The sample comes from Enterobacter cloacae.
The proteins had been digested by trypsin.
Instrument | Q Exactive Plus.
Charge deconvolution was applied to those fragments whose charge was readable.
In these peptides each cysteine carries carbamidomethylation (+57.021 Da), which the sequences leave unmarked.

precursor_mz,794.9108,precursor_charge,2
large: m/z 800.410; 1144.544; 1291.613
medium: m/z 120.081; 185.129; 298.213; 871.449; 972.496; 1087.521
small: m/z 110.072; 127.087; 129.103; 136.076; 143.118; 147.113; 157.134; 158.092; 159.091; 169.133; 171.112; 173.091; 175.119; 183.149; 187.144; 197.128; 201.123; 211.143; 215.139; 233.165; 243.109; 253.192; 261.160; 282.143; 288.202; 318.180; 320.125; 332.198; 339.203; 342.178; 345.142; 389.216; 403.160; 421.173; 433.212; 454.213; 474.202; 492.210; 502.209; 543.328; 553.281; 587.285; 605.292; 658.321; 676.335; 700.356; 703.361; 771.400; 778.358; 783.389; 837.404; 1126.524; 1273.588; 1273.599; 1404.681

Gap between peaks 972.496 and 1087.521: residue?
Here the gap is 115.025, a match for aspartate (D) with its residue mass of 115.027.

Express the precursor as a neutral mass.
The calculation (m/z − 1.00728) × 2 returns 1587.807 Da.

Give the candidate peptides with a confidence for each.
LAIFGDTAPCPSALR - 0.99

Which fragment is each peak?
175.119 y1, 288.202 y2, 543.328 y5, 703.361 y6, 800.410 y7, 871.449 y8, 972.496 y9, 1087.521 y10, 1144.544 y11, 1291.613 y12, 185.129 b2, 298.213 b3, 158.092 y1-NH3, 783.389 y7-NH3, 1126.524 y11-H2O, 1273.599 y12-H2O, 771.400 b8-H2O, 157.134 a2, 173.091 int(TA), 233.165 int(IF-CO), 261.160 int(IF), 318.180 int(IFG), 320.125 int(FGD), 332.198 int(AIF), 345.142 int(GDTA), 389.216 int(AIFG), 421.173 int(FGDT), 433.212 int(IFGD), 120.081 imm(F)

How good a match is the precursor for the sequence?
The expected m/z is 794.9112, making the error -0.5 ppm.

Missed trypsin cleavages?
Missed cleavages: none.

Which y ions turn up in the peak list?
y1, y2, y5, y6, y7, y8, y9, y10, y11 and y12.